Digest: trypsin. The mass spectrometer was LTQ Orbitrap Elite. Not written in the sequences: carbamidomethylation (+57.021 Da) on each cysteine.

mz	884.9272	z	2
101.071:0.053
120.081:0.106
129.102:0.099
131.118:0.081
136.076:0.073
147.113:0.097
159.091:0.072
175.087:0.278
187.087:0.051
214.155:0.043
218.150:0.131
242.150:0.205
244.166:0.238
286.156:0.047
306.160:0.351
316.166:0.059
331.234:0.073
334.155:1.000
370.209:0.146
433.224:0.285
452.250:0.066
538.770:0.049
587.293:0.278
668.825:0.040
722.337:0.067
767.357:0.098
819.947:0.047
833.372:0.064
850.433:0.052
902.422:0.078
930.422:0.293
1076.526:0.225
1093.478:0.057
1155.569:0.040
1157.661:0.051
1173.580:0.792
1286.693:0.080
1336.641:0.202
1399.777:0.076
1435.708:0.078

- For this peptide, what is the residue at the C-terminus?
  K = lysine.

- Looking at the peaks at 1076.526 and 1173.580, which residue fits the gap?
  The peaks are 97.054 apart, matching proline (P) with residue mass 97.053.

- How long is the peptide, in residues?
  Length: 14 residues.

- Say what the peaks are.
  y1 +K = 147.113; y2 +P = 244.166; y6 = 722.337; y7 +K = 850.433; y9 +PE = 1076.526; y9++ = 538.770; y10 +P = 1173.580; y10++ = 587.293; y11 +Y = 1336.641; y11++ = 668.825; y12 +V = 1435.708; b2 +FW = 334.155; b3 +V = 433.224; y1-H2O = 129.102; y10-H2O = 1155.569; a2 = 306.160; int. WV = 286.156; int. PPEK = 452.250; Imm-F = 120.081; Imm-Y = 136.076; Imm-W = 159.091

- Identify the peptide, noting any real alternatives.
  FWVYPPEKGEEYPK, firm
Another precursor seems to contribute: LQQLEDKLNNELLAK (2+), giving y2 = 218.150; b2 = 242.150; y3 = 331.234; b3 = 370.209; y10 = 1157.661; y11 = 1286.693; y12 = 1399.777